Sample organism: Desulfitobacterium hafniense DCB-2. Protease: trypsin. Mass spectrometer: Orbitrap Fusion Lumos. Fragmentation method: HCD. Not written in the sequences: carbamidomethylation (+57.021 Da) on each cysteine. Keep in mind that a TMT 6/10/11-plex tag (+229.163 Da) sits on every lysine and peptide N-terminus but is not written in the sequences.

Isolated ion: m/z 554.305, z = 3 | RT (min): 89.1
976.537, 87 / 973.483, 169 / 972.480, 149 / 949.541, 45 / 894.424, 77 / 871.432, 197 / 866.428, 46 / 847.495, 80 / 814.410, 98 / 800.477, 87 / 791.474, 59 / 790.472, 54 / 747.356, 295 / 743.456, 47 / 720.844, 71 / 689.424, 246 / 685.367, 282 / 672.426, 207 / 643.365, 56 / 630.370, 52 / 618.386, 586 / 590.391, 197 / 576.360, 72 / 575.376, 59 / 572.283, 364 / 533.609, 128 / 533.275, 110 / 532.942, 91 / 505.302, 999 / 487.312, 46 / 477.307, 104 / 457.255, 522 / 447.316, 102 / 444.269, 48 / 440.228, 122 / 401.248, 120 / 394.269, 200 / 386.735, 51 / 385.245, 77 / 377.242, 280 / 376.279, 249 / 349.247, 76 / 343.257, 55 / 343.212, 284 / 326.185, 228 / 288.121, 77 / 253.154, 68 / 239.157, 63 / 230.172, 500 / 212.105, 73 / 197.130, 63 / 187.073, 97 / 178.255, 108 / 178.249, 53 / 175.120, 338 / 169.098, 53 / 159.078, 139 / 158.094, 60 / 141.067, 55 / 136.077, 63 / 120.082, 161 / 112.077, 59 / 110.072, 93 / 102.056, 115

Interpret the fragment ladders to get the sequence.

The 3+ precursor at m/z 554.305 corresponds to a neutral mass of 1659.893 Da.

The y series goes from the C-terminus, and its starting value is water plus a proton (19.018):
y1 175.120: +156.102 = R
y3 343.212: +168.092 = possibly A + P
y4 457.255: +114.043 = N
y5 572.283: +115.028 = D
y6 685.367: +113.084 = L/I
y7 814.410: +129.043 = a mass that would fit E
y8 871.432: +57.022 = G
y9 972.480: +101.048 = T
Step from the last y ion to MH+: 688.42 = an unresolved gap

b fragments, read from the N-terminus, starting with one proton (1.007):
b1 377.242: +376.235 = F with the terminal +229.16
b2 505.302: +128.060 = Q
b3 618.386: +113.084 = L/I
b4 689.424: +71.038 = A
b5 790.472: +101.048 = T
b6 847.495: +57.023 = G
b7 976.537: +129.042 = a mass that would fit E

What the steps support is FQLATG(129.042 Da)LDN(168.092 Da)R; they leave the rest open. Any L could be I.

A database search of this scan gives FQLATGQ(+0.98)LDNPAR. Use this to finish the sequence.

129.042 Da is Q(+0.98), whose residues add up to 129.043.
168.092 Da is PA, whose residues add up to 168.090.
The peptide's calculated mass is 1659.878 Da.

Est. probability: 0.99
Interpreted peaks: y1 175.12 | y3 343.21 | y4 457.26 | y5 572.28 | y6 685.37 | y7 814.41 | y8 871.43 | y9 972.48 | b1 377.24 | b2 505.30 | b3 618.39 | b4 689.42 | b5 790.47 | b6 847.50 | b7 976.54 | y1-NH3 158.09 | y3-NH3 326.19 | y4-NH3 440.23 | a1 349.25 | a2 477.31 | a3 590.39 | int. TG-H2O 141.07 | int. TG 159.08 | int. PA 169.10 | int. GQ(+0.98) 187.07 | int. NP 212.11 | int. TGQ(+0.98) 288.12 | Imm-F 120.08 | tag ion 230.17 | y9 isotope 973.48